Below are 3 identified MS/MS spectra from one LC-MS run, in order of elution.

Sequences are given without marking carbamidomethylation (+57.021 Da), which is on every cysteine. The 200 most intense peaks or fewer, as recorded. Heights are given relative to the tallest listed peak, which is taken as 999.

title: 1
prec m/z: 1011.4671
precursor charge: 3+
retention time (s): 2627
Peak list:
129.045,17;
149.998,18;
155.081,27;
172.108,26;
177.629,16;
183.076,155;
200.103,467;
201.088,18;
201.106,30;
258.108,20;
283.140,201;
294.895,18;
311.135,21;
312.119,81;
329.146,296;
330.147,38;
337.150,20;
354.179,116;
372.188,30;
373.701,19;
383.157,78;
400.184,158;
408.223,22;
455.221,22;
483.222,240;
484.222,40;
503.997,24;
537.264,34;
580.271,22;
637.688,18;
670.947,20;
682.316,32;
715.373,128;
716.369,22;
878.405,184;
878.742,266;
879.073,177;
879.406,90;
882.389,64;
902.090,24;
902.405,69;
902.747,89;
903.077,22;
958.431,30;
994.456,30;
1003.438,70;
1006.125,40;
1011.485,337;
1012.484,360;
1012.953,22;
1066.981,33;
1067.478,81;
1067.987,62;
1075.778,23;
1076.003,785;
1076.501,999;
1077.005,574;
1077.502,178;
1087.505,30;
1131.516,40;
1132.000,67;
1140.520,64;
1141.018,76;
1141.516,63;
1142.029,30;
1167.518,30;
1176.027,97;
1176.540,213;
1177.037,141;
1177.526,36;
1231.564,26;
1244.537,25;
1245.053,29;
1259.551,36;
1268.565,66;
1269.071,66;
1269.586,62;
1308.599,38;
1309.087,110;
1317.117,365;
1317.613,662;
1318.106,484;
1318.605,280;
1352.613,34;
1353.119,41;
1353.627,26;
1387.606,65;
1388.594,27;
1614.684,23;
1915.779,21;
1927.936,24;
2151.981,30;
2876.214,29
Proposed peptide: AQEAPGQAEPPAAAEVQGAGN(deam)ENEPREADK
ID confidence: 0.85
Also possible: -
Elemental formula: C124H194N38O51
Calculated monoisotopic mass: 3031.3755 Da
Order not fixed by the main ion series: A1-Q2, G6-Q7, P10-Q17, G18-A19, G20-N21, E22-E24, P25-K30
Interpreted peaks: 715.373: y_6, 1087.505: y_9, 1259.551: y_11, 1387.606: y_13, 1076.003: y_21(2+), 1140.520: y_22(2+), 1176.027: y_23(2+), 1268.565: y_25(2+), 1317.117: y_26(2+), 1352.613: y_27(2+), 902.090: y_27(3+), 200.103: b_2, 329.146: b_3, 400.184: b_4, 682.316: b_7, 882.389: b_9, 1066.981: y_21-H2O(2+), 1067.478: y_21-NH3(2+), 1131.516: y_22-H2O(2+), 1132.000: y_22-NH3(2+), 1167.518: y_23-NH3(2+), 1231.564: y_24-NH3(2+), 1308.599: y_26-NH3(2+), 183.076: b_2-NH3, 311.135: b_3-H2O, 312.119: b_3-NH3, 383.157: b_4-NH3, 172.108: a_2, 372.188: a_4, 155.081: internal PG, 201.088: internal EA, 258.108: internal QE, 283.140: internal PGQ, 354.179: internal APGQ, 408.223: internal PPAAA, 483.222: internal PGQAE, 537.264: internal PPAAAE, 580.271: internal PGQAEP, 201.106: b_2 13C, 330.147: b_3 13C, 484.222: internal PGQAE 13C, 1067.987: y_21-NH3(2+) 13C, 1076.501: y_21(2+) 13C, 1077.005: y_21(2+) 13C2, 1077.502: y_21(2+) 13C3, 1141.018: y_22(2+) 13C, 1141.516: y_22(2+) 13C2, 1269.071: y_25(2+) 13C, 1317.613: y_26(2+) 13C, 1318.106: y_26(2+) 13C2, 1318.605: y_26(2+) 13C3, 1353.119: y_27(2+) 13C, 1353.627: y_27(2+) 13C2

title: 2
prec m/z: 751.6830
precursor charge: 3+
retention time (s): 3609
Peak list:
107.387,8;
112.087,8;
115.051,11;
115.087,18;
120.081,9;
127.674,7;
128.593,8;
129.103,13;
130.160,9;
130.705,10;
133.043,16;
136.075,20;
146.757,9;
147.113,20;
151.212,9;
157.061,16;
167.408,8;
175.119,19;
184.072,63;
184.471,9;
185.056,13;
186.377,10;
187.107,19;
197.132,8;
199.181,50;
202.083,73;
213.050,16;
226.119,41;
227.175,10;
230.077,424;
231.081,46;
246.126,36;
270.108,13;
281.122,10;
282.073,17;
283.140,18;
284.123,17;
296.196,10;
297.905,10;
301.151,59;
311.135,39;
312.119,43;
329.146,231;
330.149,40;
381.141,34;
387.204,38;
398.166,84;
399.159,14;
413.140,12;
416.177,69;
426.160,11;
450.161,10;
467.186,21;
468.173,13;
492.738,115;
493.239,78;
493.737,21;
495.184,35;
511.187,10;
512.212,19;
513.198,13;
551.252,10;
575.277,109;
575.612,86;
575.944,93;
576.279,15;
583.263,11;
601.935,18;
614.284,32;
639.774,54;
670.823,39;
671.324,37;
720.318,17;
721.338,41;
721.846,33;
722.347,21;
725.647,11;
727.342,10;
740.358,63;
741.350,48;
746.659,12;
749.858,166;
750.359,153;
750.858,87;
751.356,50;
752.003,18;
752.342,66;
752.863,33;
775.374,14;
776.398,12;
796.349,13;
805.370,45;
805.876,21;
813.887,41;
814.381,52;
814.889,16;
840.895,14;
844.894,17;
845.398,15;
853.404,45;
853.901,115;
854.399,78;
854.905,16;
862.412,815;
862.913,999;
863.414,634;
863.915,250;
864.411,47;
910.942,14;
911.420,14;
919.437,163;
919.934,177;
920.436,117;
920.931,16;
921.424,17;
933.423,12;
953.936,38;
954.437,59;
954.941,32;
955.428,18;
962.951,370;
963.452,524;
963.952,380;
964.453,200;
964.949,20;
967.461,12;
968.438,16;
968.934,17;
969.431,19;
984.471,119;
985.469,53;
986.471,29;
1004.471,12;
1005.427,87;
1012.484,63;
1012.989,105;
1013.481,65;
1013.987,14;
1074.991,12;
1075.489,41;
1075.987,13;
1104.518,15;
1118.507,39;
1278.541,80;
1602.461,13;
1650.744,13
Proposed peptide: NDVSNPQGTLQDGTSRFTCR
ID confidence: 0.99
Also possible: -
Elemental formula: C90H145N31O35S
Calculated monoisotopic mass: 2252.0240 Da
Order not fixed by the main ion series: N1-D2, G8-T9, Q11-D12, G13-R16, F17-C19
Interpreted peaks: 175.119: y_1, 583.263: y_4, 984.471: y_8, 492.738: y_8(2+), 614.284: y_10(2+), 670.823: y_11(2+), 749.858: y_13(2+), 813.887: y_14(2+), 862.412: y_15(2+), 919.437: y_16(2+), 962.951: y_17(2+), 1012.484: y_18(2+), 230.077: b_2, 329.146: b_3, 416.177: b_4, 741.350: y_13-NH3(2+), 805.370: y_14-NH3(2+), 853.404: y_15-H2O(2+), 853.901: y_15-NH3(2+), 954.437: y_17-NH3(2+), 213.050: b_2-NH3, 311.135: b_3-H2O, 312.119: b_3-NH3, 398.166: b_4-H2O, 512.212: b_5-H2O, 513.198: b_5-NH3, 202.083: a_2, 301.151: a_3, 187.107: internal VS, 226.119: internal PQ, 283.140: internal PQG, 112.087: Imm-R-NH3, 120.081: Imm-F, 133.043: Imm-C(cam), 231.081: b_2 13C, 330.149: b_3 13C, 493.239: y_8(2+) 13C, 493.737: y_8(2+) 13C2, 671.324: y_11(2+) 13C, 750.359: y_13(2+) 13C, 750.858: y_13(2+) 13C2, 751.356: y_13(2+) 13C3, 805.876: y_14-NH3(2+) 13C, 814.381: y_14(2+) 13C, 814.889: y_14(2+) 13C2, 854.399: y_15-NH3(2+) 13C, 854.905: y_15-NH3(2+) 13C2, 862.913: y_15(2+) 13C, 863.414: y_15(2+) 13C2, 863.915: y_15(2+) 13C3, 919.934: y_16(2+) 13C, 920.436: y_16(2+) 13C2, 920.931: y_16(2+) 13C3, 954.941: y_17-NH3(2+) 13C, 963.452: y_17(2+) 13C, 963.952: y_17(2+) 13C2, 964.453: y_17(2+) 13C3, 985.469: y_8 13C, 986.471: y_8 13C2, 1012.989: y_18(2+) 13C

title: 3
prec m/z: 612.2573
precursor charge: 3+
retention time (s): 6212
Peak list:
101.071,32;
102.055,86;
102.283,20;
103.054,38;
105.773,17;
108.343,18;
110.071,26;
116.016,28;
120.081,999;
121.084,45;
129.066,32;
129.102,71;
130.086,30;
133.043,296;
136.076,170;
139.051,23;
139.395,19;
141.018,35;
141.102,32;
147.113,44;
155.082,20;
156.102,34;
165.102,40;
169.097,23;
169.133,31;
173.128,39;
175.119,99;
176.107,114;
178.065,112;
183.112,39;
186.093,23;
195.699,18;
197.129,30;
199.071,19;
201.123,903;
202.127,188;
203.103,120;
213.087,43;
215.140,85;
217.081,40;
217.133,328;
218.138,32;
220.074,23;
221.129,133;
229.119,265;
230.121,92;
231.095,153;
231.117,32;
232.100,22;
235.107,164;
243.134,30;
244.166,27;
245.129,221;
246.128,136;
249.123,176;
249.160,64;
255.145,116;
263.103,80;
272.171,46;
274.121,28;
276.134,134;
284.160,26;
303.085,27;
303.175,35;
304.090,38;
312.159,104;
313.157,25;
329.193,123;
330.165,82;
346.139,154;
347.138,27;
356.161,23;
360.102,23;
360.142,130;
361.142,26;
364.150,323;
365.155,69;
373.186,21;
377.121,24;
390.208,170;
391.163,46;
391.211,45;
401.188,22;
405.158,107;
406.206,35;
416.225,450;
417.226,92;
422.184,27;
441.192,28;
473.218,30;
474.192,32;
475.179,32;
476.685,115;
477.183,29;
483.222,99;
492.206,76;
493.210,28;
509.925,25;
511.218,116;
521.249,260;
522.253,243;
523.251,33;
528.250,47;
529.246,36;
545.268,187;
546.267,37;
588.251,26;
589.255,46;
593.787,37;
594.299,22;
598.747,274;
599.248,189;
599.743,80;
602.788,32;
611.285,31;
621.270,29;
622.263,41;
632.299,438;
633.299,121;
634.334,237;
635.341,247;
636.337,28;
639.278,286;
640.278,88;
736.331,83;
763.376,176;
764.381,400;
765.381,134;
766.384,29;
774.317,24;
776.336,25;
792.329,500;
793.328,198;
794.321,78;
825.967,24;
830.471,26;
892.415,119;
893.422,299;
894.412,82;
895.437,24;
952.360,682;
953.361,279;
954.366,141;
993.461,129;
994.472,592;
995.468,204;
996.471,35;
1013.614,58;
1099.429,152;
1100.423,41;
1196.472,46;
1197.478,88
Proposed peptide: FTDFQPFCCSESGPR
ID confidence: 0.99
Also possible: -
Elemental formula: C79H111N21O26S2
Calculated monoisotopic mass: 1833.7451 Da
Order not fixed by the main ion series: F1-T2
Interpreted peaks: 175.119: y_1, 272.171: y_2, 329.193: y_3, 165.102: y_3(2+), 416.225: y_4, 545.268: y_5, 632.299: y_6, 792.329: y_7, 952.360: y_8, 476.685: y_8(2+), 1099.429: y_9, 1196.472: y_10, 598.747: y_10(2+), 249.123: b_2, 364.150: b_3, 511.218: b_4, 639.278: b_5, 736.331: b_6, 255.145: y_2-NH3, 774.317: y_7-H2O, 346.139: b_3-H2O, 621.270: b_5-H2O, 221.129: a_2, 483.222: a_4, 611.285: a_5, 155.082: internal GP, 199.071: internal TD-H2O, 217.081: internal TD, 217.133: internal PF-CO, 235.107: internal DF-CO, 245.129: internal PF, 263.103: internal DF, 276.134: internal FQ, 373.186: internal FQP, 391.163: internal DFQ, 405.158: internal PFC, 492.206: internal TDFQ, 101.071: Imm-Q, 102.055: Imm-E, 120.081: Imm-F, 133.043: Imm-C(cam), 121.084: Imm-F 13C, 218.138: internal PF-CO 13C, 365.155: b_3 13C, 417.226: y_4 13C, 477.183: y_8(2+) 13C, 493.210: internal TDFQ 13C, 546.267: y_5 13C, 599.248: y_10(2+) 13C, 633.299: y_6 13C, 640.278: b_5 13C, 793.328: y_7 13C, 953.361: y_8 13C, 954.366: y_8 13C2

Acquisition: Sample species: Homo sapiens. The proteins underwent trypsin digestion. Fragmentation mode: HCD.